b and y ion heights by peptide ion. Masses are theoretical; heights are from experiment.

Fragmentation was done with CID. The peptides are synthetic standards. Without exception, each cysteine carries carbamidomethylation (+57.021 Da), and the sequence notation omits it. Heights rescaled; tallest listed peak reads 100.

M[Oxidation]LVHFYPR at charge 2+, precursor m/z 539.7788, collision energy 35
175.119	2	y1
249.131	1	b4(2+)
261.127	17	b2
272.172	13	y2
360.185	68	y5(2+)
360.195	68	b3
409.719	25	y6(2+)
435.235	32	y3
466.261	6	y7(2+)
497.254	27	b4
582.303	43	y4
644.323	22	b5
719.362	100	y5
807.386	17	b6
818.431	41	y6
904.439	2	b7
931.515	3	y7

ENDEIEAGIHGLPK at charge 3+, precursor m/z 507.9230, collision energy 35
147.113	1	y1
179.128	1	y3(2+)
244.093	4	b2
244.166	4	y2
276.169	6	y5(2+)
332.711	2	y6(2+)
357.250	1	y3
359.120	1	b3
361.221	26	y7(2+)
396.740	36	y8(2+)
414.271	2	y4
461.261	100	y9(2+)
488.162	3	b4
517.803	59	y10(2+)
551.330	4	y5
554.749	1	b10(2+)
582.325	16	y11(2+)
583.260	34	b11(2+)
601.246	1	b5
639.802	42	b12(2+)
639.838	42	y12(2+)
664.414	1	y6
688.328	2	b13(2+)
696.859	1	y13(2+)
721.436	2	y7
730.289	1	b6
792.473	4	y8
801.326	1	b7
858.348	1	b8
921.515	1	y9
971.432	1	b9
1034.599	1	y10

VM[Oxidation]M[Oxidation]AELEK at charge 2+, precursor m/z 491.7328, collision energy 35
147.113	3	y1
247.111	25	b2
276.155	6	y2
295.163	2	y5(2+)
368.681	2	y6(2+)
389.239	16	y3
394.146	7	b3
442.199	88	y7(2+)
465.184	5	b4
518.282	11	y4
589.319	29	y5
594.226	11	b5
707.310	7	b6
736.355	100	y6
836.353	13	b7
883.390	15	y7

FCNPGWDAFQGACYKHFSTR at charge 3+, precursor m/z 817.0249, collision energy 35
276.167	3	y2
308.106	65	b2
324.167	7	y5(2+)
363.199	4	y3
388.214	1	y6(2+)
422.149	69	b3
510.267	9	y4
519.202	4	b4
549.761	6	y8(2+)
576.224	6	b5
585.280	3	y9(2+)
613.790	18	y10(2+)
647.326	17	y5
677.820	10	y11(2+)
751.354	15	y12(2+)
762.303	26	b6
775.421	10	y6
786.872	56	y13(2+)
844.386	100	y14(2+)
877.330	5	b7
901.874	2	b15(2+)
937.426	58	y15(2+)
938.484	21	y7
948.367	5	b8
965.936	64	y16(2+)
970.404	1	b16(2+)
1043.938	7	b17(2+)
1095.435	2	b9
1098.515	6	y8
1137.978	2	b19(2+)
1151.500	11	y19(2+)
1223.494	3	b10
1226.573	2	y10
1351.552	3	b12
1354.632	1	y11
1501.700	1	y12
1511.583	1	b13
1572.738	1	y13

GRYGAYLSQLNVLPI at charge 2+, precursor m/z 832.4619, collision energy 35
342.239	13	y3
377.193	5	b3
391.203	1	b7(2+)
434.215	1	b4
441.307	1	y4
498.749	1	b9(2+)
505.252	2	b5
555.291	2	b10(2+)
555.350	2	y5
612.312	1	b11(2+)
661.846	32	b12(2+)
668.315	4	b6
668.434	4	y6
718.388	89	b13(2+)
766.915	16	b14(2+)
781.399	6	b7
796.493	2	y7
868.431	3	b8
883.525	3	y8
996.490	3	b9
996.609	3	y9
1109.574	5	b10
1159.672	2	y10
1223.617	3	b11
1287.731	1	y12
1322.685	28	b12
1435.769	100	b13
1450.794	1	y13

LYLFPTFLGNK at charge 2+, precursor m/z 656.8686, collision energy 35
261.156	2	y2
277.155	31	b2
318.177	2	y3
340.192	1	y6(2+)
388.719	4	y7(2+)
390.239	24	b3
431.261	3	y4
462.253	2	y8(2+)
518.795	6	y9(2+)
537.307	27	b4
578.330	2	y5
600.327	5	y10(2+)
634.360	8	b5
679.377	2	y6
735.408	1	b6
776.430	100	y7
882.476	3	b7
923.499	47	y8
995.560	3	b8
1036.583	53	y9
1052.582	2	b9
1166.625	2	b10
1199.646	2	y10

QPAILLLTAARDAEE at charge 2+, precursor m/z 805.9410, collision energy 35
226.119	1	b2
277.103	8	y2
297.156	1	b3
348.140	8	y3
381.175	1	y7(2+)
410.240	3	b4
463.167	7	y4
488.241	1	y9(2+)
523.324	5	b5
574.861	5	b11(2+)
601.325	6	y11(2+)
619.268	77	y5
632.375	6	b12(2+)
636.408	8	b6
667.893	20	b13(2+)
690.305	59	y6
693.385	2	y13(2+)
732.414	100	b14(2+)
741.912	12	y14(2+)
749.492	17	b7
761.342	38	y7
850.540	10	b8
862.390	59	y8
921.577	10	b9
975.474	51	y9
992.614	14	b10
1088.558	31	y10
1148.715	14	b11
1201.642	22	y11
1263.742	17	b12
1314.726	3	y12
1334.779	28	b13
1385.763	2	y13
1463.822	5	b14

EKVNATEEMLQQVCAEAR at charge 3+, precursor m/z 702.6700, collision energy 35
236.132	1	b4(2+)
246.156	15	y2
258.145	2	b2
271.650	1	b5(2+)
303.637	4	y5(2+)
322.174	1	b6(2+)
353.171	4	y6(2+)
357.213	3	b3
375.199	12	y3
417.200	6	y7(2+)
446.236	17	y4
451.217	1	b8(2+)
471.256	4	b4
481.230	7	y8(2+)
516.737	6	b9(2+)
537.772	11	y9(2+)
542.293	5	b5
573.279	10	b10(2+)
603.292	11	y10(2+)
606.266	100	y5
637.308	20	b11(2+)
643.341	6	b6
667.813	8	y11(2+)
732.334	5	y12(2+)
750.872	37	b13(2+)
772.384	6	b7
782.858	5	y13(2+)
818.377	3	y14(2+)
830.887	9	b14(2+)
833.393	45	y7
866.406	8	b15(2+)
875.398	3	y15(2+)
901.426	8	b8
924.933	3	y16(2+)
930.927	12	b16(2+)
961.452	26	y8
966.445	9	b17(2+)
988.980	37	y17(2+)
1032.467	15	b9
1074.536	4	y9
1145.551	14	b10
1205.577	1	y10
1273.609	6	b11
1401.668	2	b12
1500.736	1	b13

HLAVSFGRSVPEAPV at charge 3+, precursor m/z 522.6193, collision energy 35
211.132	1	b4(2+)
215.139	15	y2
251.150	1	b2
286.176	2	y3
322.187	1	b3
328.182	1	b6(2+)
415.219	1	y4
421.256	1	b4
427.740	1	y8(2+)
434.743	1	b8(2+)
456.251	1	y9(2+)
478.259	2	b9(2+)
508.288	1	b5
512.271	7	y5
527.793	2	b10(2+)
529.785	1	y10(2+)
573.301	1	y11(2+)
576.320	1	b11(2+)
611.340	1	y6
622.835	1	y12(2+)
640.841	9	b12(2+)
655.356	1	b6
658.354	1	y13(2+)
676.359	100	b13(2+)
698.372	1	y7
712.378	1	b7
724.886	1	b14(2+)
854.473	1	y8
868.479	1	b8
911.495	1	y9
955.511	1	b9
1054.579	2	b10

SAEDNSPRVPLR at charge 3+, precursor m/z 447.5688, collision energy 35
159.076	33	b2
175.119	1	y1
193.132	1	y3(2+)
242.666	1	y4(2+)
288.119	6	b3
288.203	6	y2
320.716	1	y5(2+)
369.243	9	y6(2+)
385.256	4	y3
403.146	4	b4
412.759	12	y7(2+)
429.191	1	b8(2+)
469.780	28	y8(2+)
478.725	1	b9(2+)
484.324	1	y4
517.189	1	b5
527.294	100	y9(2+)
583.794	23	b11(2+)
604.221	1	b6
627.333	22	y11(2+)
640.425	1	y5
701.274	1	b7
737.478	1	y6
857.375	1	b8
956.443	1	b9

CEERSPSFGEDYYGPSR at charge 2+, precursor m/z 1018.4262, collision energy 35
290.081	1	b2
359.204	1	y3
416.225	2	y4
419.123	1	b3
497.208	1	b8(2+)
522.225	1	y9(2+)
525.719	1	b9(2+)
575.224	5	b4
579.289	4	y5
590.240	1	b10(2+)
639.275	1	y11(2+)
647.754	1	b11(2+)
662.256	4	b5
687.802	1	y12(2+)
729.286	1	b12(2+)
731.318	1	y13(2+)
742.352	100	y6
759.309	1	b6
809.368	11	y14(2+)
839.328	1	b14(2+)
846.341	2	b7
857.379	11	y7
873.890	40	y15(2+)
887.854	1	b15(2+)
931.370	1	b16(2+)
938.411	2	y16(2+)
986.421	7	y8
993.409	1	b8
1043.443	4	y9
1050.431	1	b9
1179.474	10	b10
1190.511	3	y10
1277.543	13	y11
1294.500	73	b11
1374.596	16	y12
1457.564	4	b12
1461.628	9	y13
1620.627	4	b13
1677.649	3	b14
1746.772	1	y15
1774.701	1	b15
1861.733	2	b16

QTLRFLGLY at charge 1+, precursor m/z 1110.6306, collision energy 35
343.198	1	b3
352.187	1	y3
465.271	15	y4
499.299	21	b4
612.339	37	y5
646.367	10	b5
759.451	8	b6
768.440	13	y6
816.473	20	b7
881.524	18	y7
929.557	100	b8
982.572	7	y8

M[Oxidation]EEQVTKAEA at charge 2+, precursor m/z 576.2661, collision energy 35
219.098	3	y2
260.142	1	y5(2+)
277.085	4	b2
290.135	3	y3
406.128	5	b3
418.230	9	y4
431.702	4	b7(2+)
438.227	1	y8(2+)
467.221	16	b8(2+)
502.748	1	y9(2+)
519.277	14	y5
531.742	100	b9(2+)
534.186	5	b4
618.346	6	y6
633.255	13	b5
734.303	11	b6
746.404	5	y7
862.398	9	b7
875.447	7	y8
933.435	16	b8
1004.490	1	y9
1062.477	1	b9

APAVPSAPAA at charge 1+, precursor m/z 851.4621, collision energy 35
240.134	1	b3
258.145	10	y3
329.182	4	y4
339.203	6	b4
416.214	1	y5
436.255	1	b5
513.267	100	y6
523.287	8	b6
594.325	93	b7
612.335	12	y7
683.372	1	y8
691.377	2	b8
762.414	11	b9
780.425	5	y9